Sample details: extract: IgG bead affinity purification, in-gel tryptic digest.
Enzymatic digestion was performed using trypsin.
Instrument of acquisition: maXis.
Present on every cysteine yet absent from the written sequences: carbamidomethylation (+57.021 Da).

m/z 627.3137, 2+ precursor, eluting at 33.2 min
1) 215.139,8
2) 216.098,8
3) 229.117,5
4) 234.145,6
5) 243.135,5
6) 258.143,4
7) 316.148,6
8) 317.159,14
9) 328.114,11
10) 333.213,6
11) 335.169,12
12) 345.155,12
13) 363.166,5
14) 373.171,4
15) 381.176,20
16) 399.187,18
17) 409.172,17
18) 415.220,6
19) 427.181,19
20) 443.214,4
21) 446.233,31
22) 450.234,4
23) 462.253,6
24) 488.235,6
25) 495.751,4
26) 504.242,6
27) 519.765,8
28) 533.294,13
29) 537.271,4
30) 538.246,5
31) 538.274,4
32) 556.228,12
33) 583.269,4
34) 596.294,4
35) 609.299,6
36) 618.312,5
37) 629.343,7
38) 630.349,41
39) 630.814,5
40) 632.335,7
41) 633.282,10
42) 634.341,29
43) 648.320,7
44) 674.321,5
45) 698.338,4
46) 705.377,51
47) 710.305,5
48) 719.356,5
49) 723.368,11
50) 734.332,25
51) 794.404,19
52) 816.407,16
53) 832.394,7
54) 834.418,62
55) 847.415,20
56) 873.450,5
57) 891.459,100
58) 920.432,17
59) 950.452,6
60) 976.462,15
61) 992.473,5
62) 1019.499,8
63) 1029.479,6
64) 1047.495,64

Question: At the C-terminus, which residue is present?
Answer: Lysine, written K.

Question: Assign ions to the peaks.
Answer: b3 at 216.098 | int. ASV at 258.143 | a4 at 335.169 | b4-18 at 345.155 | b4 at 363.166 | y9^2 at 446.233 | y4 at 450.234 | y10^2 at 519.765 | y5 at 537.271 | parent-18^2 at 618.312 | y7 at 723.368 | y8 at 794.404 | y9-18 at 873.450 | y9 at 891.459

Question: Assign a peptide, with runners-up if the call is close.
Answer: AGSFPASVSTMAK
Probability correct: 99%